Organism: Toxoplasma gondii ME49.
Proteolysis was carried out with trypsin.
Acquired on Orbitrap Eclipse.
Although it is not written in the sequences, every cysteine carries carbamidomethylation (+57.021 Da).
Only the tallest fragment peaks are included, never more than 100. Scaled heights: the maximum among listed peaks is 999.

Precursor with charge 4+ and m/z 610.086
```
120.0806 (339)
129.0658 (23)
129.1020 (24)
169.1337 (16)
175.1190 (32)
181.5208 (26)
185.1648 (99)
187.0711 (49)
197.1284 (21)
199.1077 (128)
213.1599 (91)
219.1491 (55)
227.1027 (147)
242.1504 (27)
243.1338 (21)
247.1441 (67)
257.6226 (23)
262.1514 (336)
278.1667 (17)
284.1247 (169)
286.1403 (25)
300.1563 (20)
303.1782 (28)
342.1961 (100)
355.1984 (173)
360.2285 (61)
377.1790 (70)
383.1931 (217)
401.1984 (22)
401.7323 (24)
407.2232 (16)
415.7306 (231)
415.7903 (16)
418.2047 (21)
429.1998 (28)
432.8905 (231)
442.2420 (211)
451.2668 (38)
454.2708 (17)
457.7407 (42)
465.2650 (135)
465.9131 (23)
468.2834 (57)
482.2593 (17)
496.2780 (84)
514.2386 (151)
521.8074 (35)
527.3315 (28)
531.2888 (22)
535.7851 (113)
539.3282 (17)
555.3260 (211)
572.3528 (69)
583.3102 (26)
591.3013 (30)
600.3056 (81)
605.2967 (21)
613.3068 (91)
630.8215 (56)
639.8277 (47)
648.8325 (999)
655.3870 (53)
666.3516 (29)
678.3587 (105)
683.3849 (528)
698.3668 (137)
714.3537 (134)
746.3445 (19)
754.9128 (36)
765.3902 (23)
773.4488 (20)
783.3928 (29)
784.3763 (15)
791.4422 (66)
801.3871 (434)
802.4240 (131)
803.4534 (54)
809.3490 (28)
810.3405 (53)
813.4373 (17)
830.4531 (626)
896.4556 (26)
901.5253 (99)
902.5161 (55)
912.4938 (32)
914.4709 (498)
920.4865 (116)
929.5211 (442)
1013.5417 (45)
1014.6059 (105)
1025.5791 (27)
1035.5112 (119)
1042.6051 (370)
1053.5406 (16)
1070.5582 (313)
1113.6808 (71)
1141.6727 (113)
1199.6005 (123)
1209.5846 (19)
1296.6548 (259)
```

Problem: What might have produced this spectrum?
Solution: {"RVGEIQFVLVPEGVLSTVHDSR": 0.99}

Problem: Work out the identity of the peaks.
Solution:
- b(2)-NH3++, 120.0806
- internal VP-CO, 169.1337
- y(1), 175.1190
- internal VL-CO, 185.1648
- internal GE, 187.0711
- internal VP, 197.1284
- internal PE-CO, 199.1077
- internal VL, 213.1599
- internal FV-CO, 219.1491
- internal PE, 227.1027
- internal IQ, 242.1504
- internal EI, 243.1338
- internal FV, 247.1441
- y(4)++, 257.6226
- y(2), 262.1514
- b(5)++, 278.1667
- internal PEG, 284.1247
- internal VGE, 286.1403
- internal GEI, 300.1563
- b(6)++, 342.1961
- internal FVL, 360.2285
- y(3), 377.1790
- internal VPEG, 383.1931
- y(7)++, 401.1984
- b(7)++, 415.7306
- y(12)+++, 432.8905
- b(4), 442.2420
- y(8)++, 457.7407
- b(8)++, 465.2650
- y(13)+++, 465.9131
- internal PEGVL, 496.2780
- y(4), 514.2386
- b(9)++, 521.8074
- a(5), 527.3315
- y(10)++, 535.7851
- b(5), 555.3260
- internal PEGVLS, 583.3102
- y(11)-H2O++, 591.3013
- y(11)++, 600.3056
- y(5), 613.3068
- y(12)-H2O++, 639.8277
- y(12)++, 648.8325
- a(6), 655.3870
- b(6)-NH3, 666.3516
- b(6), 683.3849
- y(13)++, 698.3668
- y(6), 714.3537
- y(14)++, 754.9128
- y(7), 801.3871
- b(7), 830.4531
- y(8)-H2O, 896.4556
- a(8), 901.5253
- b(8)-NH3, 912.4938
- y(8), 914.4709
- b(8), 929.5211
- y(9), 1013.5417
- a(9), 1014.6059
- b(9)-NH3, 1025.5791
- b(9), 1042.6051
- y(10)-NH3, 1053.5406
- y(10), 1070.5582
- a(10), 1113.6808
- b(10), 1141.6727
- y(11), 1199.6005
- y(12), 1296.6548

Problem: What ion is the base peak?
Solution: That's y(12)++ at m/z 648.8325, in other words the last 12 residues (PEGVLSTVHDSR), charge 2+.

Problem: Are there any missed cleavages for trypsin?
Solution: Yes, 1; the enzyme did not cut after R1.

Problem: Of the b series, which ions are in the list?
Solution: b4, b5, b6, b7, b8, b9 and b10.

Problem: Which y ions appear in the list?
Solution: y1, y2, y3, y4, y5, y6, y7, y8, y9, y10, y11, y12, y13 and y14.